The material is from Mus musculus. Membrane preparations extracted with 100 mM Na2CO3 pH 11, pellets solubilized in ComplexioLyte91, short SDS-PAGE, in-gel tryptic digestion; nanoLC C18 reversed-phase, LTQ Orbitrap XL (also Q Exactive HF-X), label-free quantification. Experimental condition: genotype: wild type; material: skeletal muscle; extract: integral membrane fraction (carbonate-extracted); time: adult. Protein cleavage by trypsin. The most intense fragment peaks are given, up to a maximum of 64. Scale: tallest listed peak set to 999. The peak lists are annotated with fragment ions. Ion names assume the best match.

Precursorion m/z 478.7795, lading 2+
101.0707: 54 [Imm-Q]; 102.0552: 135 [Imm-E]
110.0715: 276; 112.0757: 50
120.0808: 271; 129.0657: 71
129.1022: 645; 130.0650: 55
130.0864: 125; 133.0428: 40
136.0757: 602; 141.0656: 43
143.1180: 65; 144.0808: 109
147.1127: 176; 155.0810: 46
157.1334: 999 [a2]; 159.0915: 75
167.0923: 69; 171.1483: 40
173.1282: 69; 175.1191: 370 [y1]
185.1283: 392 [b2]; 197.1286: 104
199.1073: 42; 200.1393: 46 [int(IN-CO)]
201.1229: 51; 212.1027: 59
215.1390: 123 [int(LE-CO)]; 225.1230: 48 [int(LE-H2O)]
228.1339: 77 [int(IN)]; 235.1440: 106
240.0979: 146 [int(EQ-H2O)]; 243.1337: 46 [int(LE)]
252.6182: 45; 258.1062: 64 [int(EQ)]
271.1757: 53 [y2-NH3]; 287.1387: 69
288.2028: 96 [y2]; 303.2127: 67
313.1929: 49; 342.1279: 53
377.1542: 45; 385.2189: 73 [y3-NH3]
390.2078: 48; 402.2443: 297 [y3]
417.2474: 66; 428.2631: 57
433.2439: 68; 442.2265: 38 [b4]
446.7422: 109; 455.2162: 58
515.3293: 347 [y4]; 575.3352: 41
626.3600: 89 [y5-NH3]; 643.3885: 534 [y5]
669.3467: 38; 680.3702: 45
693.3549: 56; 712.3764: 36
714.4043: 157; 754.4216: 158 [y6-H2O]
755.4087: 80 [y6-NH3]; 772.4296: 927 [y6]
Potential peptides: {"ALEQINIR": "near certain, 99%"}
Mods: none; Elemental formula: C41H73N13O13; Precursor error: -0.7 ppm; Precursor neutral mass: 955.544 Da; Order taken from the database: A1-L2